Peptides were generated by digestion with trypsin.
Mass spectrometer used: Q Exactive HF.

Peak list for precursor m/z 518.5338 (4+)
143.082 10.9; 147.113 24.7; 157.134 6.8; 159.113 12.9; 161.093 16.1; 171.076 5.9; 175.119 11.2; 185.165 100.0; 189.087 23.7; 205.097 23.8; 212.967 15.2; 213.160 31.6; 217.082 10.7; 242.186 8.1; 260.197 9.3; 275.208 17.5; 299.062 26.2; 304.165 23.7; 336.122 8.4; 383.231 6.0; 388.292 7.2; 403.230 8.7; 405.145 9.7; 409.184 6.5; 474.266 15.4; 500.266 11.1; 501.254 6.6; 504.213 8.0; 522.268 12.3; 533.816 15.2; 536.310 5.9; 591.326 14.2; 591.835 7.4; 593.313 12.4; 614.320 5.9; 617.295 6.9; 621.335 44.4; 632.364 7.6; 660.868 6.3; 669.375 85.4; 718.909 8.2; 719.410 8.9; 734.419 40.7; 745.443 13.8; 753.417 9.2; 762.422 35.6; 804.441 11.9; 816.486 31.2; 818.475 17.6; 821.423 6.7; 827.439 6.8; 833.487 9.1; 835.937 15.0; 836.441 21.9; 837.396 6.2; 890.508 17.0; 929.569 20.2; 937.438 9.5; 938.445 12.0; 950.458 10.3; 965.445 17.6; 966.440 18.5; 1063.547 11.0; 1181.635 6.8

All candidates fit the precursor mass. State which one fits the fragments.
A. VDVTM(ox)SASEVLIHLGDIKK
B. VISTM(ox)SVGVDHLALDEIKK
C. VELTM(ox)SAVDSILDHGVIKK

Answer: B

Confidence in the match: confident, 99%
Assigned peaks: [(185.165, "a2"), (669.375, "y12^2"), (762.422, "y14^2"), (213.160, "b2"), (816.486, "y7"), (147.113, "y1"), (189.087, "int(ST)"), (836.441, "y15^2 isotope"), (929.569, "y8"), (275.208, "y2"), (161.093, "int(ST-28)"), (533.816, "y9^2"), (835.937, "y15^2"), (591.326, "y10^2"), (745.443, "y6"), (753.417, "y14-18^2"), (719.410, "y13^2 isotope"), (336.122, "int(STM(ox))"), (718.909, "y13^2"), (242.186, "int(IK)"), (632.364, "y5"), (388.292, "y3"), (617.295, "b6-18"), (1181.635, "y10"), (827.439, "y15-17^2"), (409.184, "int(GVDH)"), (660.868, "y12-17^2"), (383.231, "b4-18"), (171.076, "int(ST-18)")]
Further peaks fit a co-eluting peptide: FGVIFAGAQK (2+), giving b2 205.097, b3 304.165, y4 403.230, y5 474.266, y6 621.335, y7 734.419, y8 833.487, y9 890.508